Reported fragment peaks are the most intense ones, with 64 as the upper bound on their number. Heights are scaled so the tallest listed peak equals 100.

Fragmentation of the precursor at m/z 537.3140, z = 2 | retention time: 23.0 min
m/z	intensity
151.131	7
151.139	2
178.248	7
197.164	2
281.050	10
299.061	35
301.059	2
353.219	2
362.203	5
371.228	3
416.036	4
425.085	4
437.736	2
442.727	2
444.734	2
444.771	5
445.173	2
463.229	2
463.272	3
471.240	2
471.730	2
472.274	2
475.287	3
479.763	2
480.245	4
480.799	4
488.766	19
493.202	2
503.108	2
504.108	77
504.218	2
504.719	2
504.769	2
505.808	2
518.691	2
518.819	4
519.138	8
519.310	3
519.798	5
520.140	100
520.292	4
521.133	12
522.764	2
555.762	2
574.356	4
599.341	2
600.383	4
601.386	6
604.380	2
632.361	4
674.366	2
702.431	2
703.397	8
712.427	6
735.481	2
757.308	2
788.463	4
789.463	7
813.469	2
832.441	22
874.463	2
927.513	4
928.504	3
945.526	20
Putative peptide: KLEEVLTNK
Posterior probability: 99%
Calculated monoisotopic mass: 1072.6128 Da
Mass error: +0.6 ppm
Intensity explained: 18%
Cleavages seen: 8 of 8
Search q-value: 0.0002
Protein match: Glutathione S-transferase omega-1 (GSTO1, P78417)
Location: 152-160
Taxon: Homo sapiens
Peak annotations: 362.203 = y3 +TNK; 475.287 = y4 +L; 574.356 = y5 +V; 703.397 = y6 +E; 832.441 = y7 +E; 945.526 = y8 +L; 371.228 = b3 +KLE; 599.341 = b5 +EV; 712.427 = b6 +L; 813.469 = b7 +T; 927.513 = b8 +N; 928.504 = y8-NH3; 353.219 = b3-H2O

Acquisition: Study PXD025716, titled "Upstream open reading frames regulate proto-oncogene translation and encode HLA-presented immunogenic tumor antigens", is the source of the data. The sample was prepared from Homo sapiens. Sample details: material: CD34-enriched hematopoietic progenitor cells from mobilized blood; clinical group: benign (no hematological malignancy); extract: HLA class I peptides (W6/32 immunoaffinity); method: nano-LC-MS/MS, Orbitrap Fusion Lumos, CID, positive. Protease: none. Fragmentation type: CID.